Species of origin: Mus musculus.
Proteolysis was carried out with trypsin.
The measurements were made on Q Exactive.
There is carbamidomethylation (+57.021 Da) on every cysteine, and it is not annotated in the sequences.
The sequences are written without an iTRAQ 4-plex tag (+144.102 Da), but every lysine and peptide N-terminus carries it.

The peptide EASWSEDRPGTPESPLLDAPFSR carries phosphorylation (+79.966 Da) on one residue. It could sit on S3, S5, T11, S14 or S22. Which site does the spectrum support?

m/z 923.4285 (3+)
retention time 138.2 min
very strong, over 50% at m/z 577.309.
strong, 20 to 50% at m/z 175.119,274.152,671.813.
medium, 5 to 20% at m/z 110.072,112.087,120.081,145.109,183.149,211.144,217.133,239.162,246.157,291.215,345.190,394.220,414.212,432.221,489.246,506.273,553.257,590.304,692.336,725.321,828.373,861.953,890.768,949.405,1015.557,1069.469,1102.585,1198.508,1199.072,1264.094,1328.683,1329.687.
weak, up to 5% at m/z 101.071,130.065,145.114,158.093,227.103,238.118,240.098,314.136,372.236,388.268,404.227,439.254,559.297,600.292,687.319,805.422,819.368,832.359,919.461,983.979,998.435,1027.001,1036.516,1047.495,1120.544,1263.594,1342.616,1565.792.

The modification resides on T11; written in full, EASWSEDRPGT(+79.97)PESPLLDAPFSR. Checked against y10 at 1102.585 and y12 at 1328.683: T11 fits, no fit for S14. On the basis of b8^2+ at 553.257 and b7 at 949.405, the site that fits is T11, not S5. T11, not S3, is consistent with b3 at 432.221, b8^2+ at 553.257 and b7 at 949.405.

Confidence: 99%
Fragment annotation: 577.309: y5; 671.813: b11-98^2+; 274.152: b1; 175.119: y1; 246.157: a1; 145.109: tag ion; 1329.687: y12 isotope; 1328.683: y12; 414.212: b3-18; 432.221: b3; 345.190: b2; 506.273: y4; 120.081: immonium F; 890.768: prec-98^3+; 489.246: y4-17; 112.087: immonium R-17; 553.257: b8^2+; 1102.585: y10; 692.336: y6; 211.144: PL internal; 949.405: b7; 828.373: b14-98^2+; 1015.557: y9; 1199.072: y22-98^2+; 183.149: PL-28 internal; 158.093: y1-17; 1027.001: y19-98^2+; 1047.495: b18-98^2+; 439.254: PLLD internal; 805.422: y7; 404.227: a3; 1342.616: b11-98; 314.136: PES internal; 600.292: b4-18; 687.319: b5-18; 1565.792: y15-98; 227.103: PE internal; 559.297: y5-18